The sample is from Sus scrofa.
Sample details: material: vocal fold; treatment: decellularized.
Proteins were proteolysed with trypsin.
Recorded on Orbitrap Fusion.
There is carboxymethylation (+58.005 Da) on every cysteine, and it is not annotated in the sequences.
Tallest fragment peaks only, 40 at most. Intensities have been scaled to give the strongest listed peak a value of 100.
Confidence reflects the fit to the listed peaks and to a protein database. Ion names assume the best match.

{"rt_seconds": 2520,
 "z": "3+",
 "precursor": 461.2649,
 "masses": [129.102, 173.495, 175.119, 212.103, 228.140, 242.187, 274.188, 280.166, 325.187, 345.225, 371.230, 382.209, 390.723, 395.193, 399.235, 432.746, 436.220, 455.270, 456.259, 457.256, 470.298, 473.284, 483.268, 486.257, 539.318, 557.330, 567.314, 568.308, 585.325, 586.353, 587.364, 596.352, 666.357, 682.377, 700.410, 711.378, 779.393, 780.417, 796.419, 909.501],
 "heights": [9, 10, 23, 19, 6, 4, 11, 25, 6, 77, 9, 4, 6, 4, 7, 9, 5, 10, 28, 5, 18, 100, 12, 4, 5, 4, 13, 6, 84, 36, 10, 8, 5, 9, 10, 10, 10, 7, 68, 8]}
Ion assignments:
175.119 y1
274.188 y2
345.225 y3
473.284 y4
700.410 y6
399.235 y7^2
242.187 b2
371.230 b3
470.298 b4
585.325 b5
682.377 b6
796.419 b7
909.501 b8
455.270 y4-H2O
456.259 y4-NH3
390.723 y7-NH3^2
567.314 b5-H2O
779.393 b7-NH3
557.330 a5
212.103 int(PN)
325.187 int(PNI)
ID: KLEVDPNIQAVR
Estimated confidence: 0.99
Theoretical neutral mass: 1380.7725 Da | Mass error: +0.3 ppm | Cleavages seen: 10 of 11 | Precursor neutral mass: 1380.773 Da | Cleavage: one end was not made by the enzyme